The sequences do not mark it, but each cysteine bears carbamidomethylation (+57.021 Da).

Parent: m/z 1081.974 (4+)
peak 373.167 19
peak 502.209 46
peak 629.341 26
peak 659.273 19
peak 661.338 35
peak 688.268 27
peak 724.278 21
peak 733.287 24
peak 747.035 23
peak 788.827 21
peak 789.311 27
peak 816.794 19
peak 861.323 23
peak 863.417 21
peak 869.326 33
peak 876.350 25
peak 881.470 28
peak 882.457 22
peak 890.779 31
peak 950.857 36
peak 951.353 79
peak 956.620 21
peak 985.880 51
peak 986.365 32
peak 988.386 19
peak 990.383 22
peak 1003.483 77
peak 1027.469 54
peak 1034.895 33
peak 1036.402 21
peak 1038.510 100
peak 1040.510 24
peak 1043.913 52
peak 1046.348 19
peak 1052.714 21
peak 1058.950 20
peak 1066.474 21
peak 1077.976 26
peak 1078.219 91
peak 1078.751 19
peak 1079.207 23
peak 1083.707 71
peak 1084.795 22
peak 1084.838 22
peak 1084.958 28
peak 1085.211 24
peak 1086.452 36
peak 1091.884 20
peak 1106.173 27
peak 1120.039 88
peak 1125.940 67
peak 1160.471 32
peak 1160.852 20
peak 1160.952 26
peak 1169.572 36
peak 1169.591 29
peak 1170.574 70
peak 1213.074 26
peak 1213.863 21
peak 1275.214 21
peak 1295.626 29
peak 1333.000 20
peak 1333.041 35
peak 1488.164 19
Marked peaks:
373.167  b4
502.209  b5
688.268  b7
747.035  y18 3+
789.311  b15 2+
863.417  y21 3+
869.326  b16 2+
950.857  b17 2+
951.353  b17 2+ isotope
988.386  b9
1034.895  b19-H2O 2+
1038.510  y17 2+
1043.913  b19 2+
1120.039  y18 2+
1160.471  b11
1160.952  b21 2+
1169.591  y19 2+
1213.074  y20 2+
1275.214  y32 3+
Peptide call: VGDTEGEYHTASSENCYSVYADQVNIDYLM[Oxidation]NRPQNLR 90%
Modified residues: oxidation on M30
Calculated monoisotopic mass: 4323.9073 Da
Intensity explained: 34%
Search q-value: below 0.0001
Measured neutral mass: 4323.867 Da
Residues whose order the peaks leave open: V1-T4, G6-E7, Y8-H9, T10-A11, S12-N15, D22-R37

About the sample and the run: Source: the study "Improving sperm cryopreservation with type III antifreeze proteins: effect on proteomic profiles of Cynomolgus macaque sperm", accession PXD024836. The enzyme used for digestion was trypsin. Note that the instrument was timsTOF Pro.